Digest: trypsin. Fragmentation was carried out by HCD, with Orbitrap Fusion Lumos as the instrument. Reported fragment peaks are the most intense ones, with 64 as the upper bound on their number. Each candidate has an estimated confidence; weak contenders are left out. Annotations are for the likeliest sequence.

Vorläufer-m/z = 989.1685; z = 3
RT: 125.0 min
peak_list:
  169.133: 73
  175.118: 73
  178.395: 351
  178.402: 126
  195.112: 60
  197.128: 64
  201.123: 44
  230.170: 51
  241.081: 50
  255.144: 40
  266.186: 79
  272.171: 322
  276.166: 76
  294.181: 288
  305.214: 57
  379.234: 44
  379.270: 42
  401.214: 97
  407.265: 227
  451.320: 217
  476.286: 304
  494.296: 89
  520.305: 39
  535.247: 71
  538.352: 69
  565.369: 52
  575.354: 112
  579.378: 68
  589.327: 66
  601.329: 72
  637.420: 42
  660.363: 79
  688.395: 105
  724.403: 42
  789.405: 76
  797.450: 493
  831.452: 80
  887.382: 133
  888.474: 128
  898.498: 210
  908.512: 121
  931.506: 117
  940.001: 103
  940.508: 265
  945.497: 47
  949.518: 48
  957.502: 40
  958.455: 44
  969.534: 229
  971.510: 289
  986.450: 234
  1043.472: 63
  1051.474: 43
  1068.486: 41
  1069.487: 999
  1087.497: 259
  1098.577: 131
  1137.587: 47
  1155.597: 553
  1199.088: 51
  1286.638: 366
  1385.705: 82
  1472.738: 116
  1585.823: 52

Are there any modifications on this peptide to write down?
Yes. To be listed: a TMTpro tag on the N-terminus and phosphorylation on S3.

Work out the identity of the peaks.
175.118 is y_1 +R | 272.171 is y_2 +P | 401.214 is y_3 +E | 601.329 is y_5 +SI | 797.450 is y_7 +PV | 898.498 is y_8 +T | 969.534 is y_9 +A | 1098.577 is y_10 +E | 1155.597 is y_11 +G | 1286.638 is y_12 +M | 1385.705 is y_13 +V | 1472.738 is y_14 +S | 1585.823 is y_15 +L | 940.001 is y_18++ +PPV | 520.305 is b_2 +(tmtpro)-TN | 887.382 is b_5 +S(ph)AE | 986.450 is b_6 +V | 1087.497 is b_7 +T | 255.144 is y_2-NH3 | 1137.587 is y_11-H2O | 589.327 is b_3-H3PO4 | 660.363 is b_4-H3PO4 | 789.405 is b_5-H3PO4 | 888.474 is b_6-H3PO4 | 1069.487 is b_7-H2O | 958.455 is a_6 | 169.133 is internal PV-CO | 195.112 is internal PP | 197.128 is internal PV | 201.123 is internal VT | 294.181 is internal PPV | 407.265 is internal PPVL | 494.296 is internal PPVLS | 305.214 is cleaved tag

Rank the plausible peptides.
(tmtpro)-TNS(ph)AEVTPPVLSVMGEATPVSIEPR
Match confidence: 95%

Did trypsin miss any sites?
Count: 0.